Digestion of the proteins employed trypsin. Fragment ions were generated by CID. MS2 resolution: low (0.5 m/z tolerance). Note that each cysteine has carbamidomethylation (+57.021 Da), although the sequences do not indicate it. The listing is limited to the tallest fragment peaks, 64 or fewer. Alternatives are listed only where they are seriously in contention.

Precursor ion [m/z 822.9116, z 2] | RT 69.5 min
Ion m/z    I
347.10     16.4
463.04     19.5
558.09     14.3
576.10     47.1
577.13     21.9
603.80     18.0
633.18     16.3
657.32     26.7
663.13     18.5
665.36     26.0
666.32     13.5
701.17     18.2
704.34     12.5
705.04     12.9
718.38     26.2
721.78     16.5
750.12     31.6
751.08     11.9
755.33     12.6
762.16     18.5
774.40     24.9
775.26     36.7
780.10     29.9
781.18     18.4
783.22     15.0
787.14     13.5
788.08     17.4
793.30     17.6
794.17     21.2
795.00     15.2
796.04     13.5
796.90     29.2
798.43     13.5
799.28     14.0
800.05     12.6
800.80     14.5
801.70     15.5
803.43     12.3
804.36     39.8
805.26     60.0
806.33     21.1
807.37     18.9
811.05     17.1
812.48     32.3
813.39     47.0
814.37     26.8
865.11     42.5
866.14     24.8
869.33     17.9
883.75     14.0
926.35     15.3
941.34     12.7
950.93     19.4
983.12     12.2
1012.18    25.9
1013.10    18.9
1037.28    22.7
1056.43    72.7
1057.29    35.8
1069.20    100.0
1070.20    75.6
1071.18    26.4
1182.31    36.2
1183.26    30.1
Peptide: DSLFLGFDSSTQSLK, 0.99
Modified residues: none
Theoretical neutral mass: 1643.8043 Da
Error: +2.7 ppm
Intensity explained: 35%
Cleavages seen: 8 of 14
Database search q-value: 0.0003
Observed mass: 1643.809 Da
Peak identities: y3 at 347.10, b4 at 463.04, y5-18 or b5-18 at 558.09, y5 at 576.10, y5 iso1 at 577.13, b6 at 633.18, y6 at 663.13, y13(2+) at 721.78, y7 at 750.12, y7 iso1 at 751.08, b7-18 at 762.16, b7 at 780.10, b7 iso1 at 781.18, y8 at 865.11, y8 iso1 at 866.14, y9 at 1012.18, y9 iso1 at 1013.10, y10 or b10 at 1069.20, y11 at 1182.31, y11 iso1 at 1183.26